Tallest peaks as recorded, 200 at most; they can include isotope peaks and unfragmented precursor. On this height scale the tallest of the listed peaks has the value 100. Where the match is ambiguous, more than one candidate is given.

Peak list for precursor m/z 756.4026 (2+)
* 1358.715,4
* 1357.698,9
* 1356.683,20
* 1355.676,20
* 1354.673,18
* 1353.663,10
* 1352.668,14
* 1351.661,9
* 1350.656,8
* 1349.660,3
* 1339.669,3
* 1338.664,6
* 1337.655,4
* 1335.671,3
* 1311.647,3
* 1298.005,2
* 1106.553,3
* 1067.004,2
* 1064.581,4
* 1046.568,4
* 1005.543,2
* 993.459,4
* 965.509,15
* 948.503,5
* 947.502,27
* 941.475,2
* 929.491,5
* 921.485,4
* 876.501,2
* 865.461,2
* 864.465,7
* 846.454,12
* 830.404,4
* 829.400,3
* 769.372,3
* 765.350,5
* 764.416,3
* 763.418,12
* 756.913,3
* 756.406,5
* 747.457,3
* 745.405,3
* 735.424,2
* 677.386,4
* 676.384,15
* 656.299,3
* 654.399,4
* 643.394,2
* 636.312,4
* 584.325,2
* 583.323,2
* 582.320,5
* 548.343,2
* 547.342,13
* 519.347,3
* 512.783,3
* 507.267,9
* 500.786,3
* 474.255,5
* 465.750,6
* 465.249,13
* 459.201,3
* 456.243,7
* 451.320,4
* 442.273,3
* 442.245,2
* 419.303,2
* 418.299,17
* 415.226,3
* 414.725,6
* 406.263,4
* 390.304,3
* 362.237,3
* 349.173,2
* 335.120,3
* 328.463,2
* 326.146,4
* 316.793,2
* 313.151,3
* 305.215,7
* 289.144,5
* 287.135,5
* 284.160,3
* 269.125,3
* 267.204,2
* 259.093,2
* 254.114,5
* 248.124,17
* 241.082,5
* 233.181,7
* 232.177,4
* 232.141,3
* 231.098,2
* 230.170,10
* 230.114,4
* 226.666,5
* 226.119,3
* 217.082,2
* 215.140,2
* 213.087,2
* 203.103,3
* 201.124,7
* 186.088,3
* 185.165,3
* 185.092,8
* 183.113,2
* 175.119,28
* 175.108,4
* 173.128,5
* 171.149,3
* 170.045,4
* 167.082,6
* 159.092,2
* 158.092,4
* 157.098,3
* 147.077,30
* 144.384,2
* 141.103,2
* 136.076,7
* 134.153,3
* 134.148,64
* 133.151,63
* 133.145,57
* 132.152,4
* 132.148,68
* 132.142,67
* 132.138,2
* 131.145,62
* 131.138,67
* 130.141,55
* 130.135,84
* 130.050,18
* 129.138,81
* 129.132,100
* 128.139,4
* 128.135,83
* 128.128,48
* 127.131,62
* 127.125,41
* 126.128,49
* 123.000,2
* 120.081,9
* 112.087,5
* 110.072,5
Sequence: [+304.2071]-TLVEEEFGQR
Est. probability: 0.75
Also possible: another sequence or form - 0.25
What each peak is:
112.09  immonium R-NH3
120.08  immonium F
126.13  tag reporter
127.13  tag reporter
127.13  tag reporter
128.13  tag reporter
128.14  tag reporter
128.14  tag reporter
129.13  tag reporter
129.14  tag reporter
130.14  tag reporter
130.14  tag reporter
131.14  tag reporter
131.15  tag reporter
132.14  tag reporter
132.14  tag reporter
132.15  tag reporter
132.15  tag reporter
133.15  tag reporter
133.15  tag reporter
134.15  tag reporter
134.15  tag reporter
158.09  y1-NH3+
175.12  y1+
305.22  intact tag
406.26  b1+
507.27  y4+
519.35  b2+
636.31  y5+
747.46  b4+
756.41  p++
756.91  p++ isotope
765.35  y6+
876.50  b5+
993.46  y8+
1005.54  b6+
1106.55  y9+

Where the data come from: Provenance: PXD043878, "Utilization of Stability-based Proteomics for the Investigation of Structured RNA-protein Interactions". Material from Homo sapiens was analysed. Digest: trypsin. Fragmentation by HCD; spectra measured on Orbitrap Exploris 480.